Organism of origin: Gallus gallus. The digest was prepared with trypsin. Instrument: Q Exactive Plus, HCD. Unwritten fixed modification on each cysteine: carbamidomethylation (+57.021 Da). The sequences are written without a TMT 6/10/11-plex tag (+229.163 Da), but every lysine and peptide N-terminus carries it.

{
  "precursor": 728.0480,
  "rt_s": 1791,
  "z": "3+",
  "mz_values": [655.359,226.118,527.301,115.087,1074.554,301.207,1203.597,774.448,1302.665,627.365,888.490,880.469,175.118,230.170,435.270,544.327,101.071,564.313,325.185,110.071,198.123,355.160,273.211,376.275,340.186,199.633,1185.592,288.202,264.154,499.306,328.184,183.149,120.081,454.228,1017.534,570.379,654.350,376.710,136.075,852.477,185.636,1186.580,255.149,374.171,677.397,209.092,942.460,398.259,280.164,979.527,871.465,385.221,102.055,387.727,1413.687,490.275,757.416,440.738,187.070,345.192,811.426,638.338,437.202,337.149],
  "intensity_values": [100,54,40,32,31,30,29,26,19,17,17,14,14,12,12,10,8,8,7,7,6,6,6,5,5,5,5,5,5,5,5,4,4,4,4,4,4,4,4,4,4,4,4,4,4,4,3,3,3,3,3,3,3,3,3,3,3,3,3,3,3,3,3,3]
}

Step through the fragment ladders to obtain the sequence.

The precursor's neutral mass is 2181.122 Da, given m/z 728.0480 and charge 3+.

From the C-terminus, the y series, with water plus one proton (19.018) as its origin:
y1 175.118: +156.100 = R
y2 288.202: +113.084 = L/I
y3 435.270: +147.068 = F
y4 564.313: +129.043 = E
y5 677.397: +113.084 = L/I
y6 774.448: +97.051 = P
y7 888.490: +114.042 = N
y8 1017.534: +129.044 = E
y9 1074.554: +57.020 = G
y10 1203.597: +129.043 = E
y11 1302.665: +99.068 = V
Gap from the last y ion to MH+: 879.46 = a stretch of undetermined residues

From the N-terminus, the b series, with one proton (1.007) as its origin:
b1 301.207: +300.200 = A with the terminal +229.16
b2 398.259: +97.052 = P
b3 527.301: +129.042 = E
b4 655.359: +128.058 = Q
b6 880.469: +225.110 = a gap consistent with P + Q

That gives APEQ[225.110]VEGENPLEFLR; these steps do not settle the rest. I and L are not distinguished.

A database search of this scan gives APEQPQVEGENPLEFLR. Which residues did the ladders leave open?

225.110: PQ, 225.111 by calculation
Its calculated mass is 2181.127 Da, and the precursor gives 2181.122.

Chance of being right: 99%
Identified fragments:
101.071: immonium Q
102.055: immonium E
120.081: immonium F
175.118: y1
187.070: int(EG)
198.123: int(QP-CO)
226.118: int(QP)
230.170: cleaved tag
273.211: a1
288.202: y2
301.207: b1
325.185: int(PQV)
337.149: int(PEQ-H2O)
340.186: int(PLE)
355.160: int(PEQ)
387.727: y6++
398.259: b2
435.270: y3
454.228: int(PQVE)
499.306: a3
527.301: b3
564.313: y4
627.365: a4
638.338: b4-NH3
655.359: b4
677.397: y5
757.416: y6-NH3
774.448: y6
852.477: a6
871.465: y7-NH3
880.469: b6
888.490: y7
1017.534: y8
1074.554: y9
1185.592: y10-H2O
1186.580: y10-NH3
1203.597: y10
1302.665: y11
1413.687: y12-NH3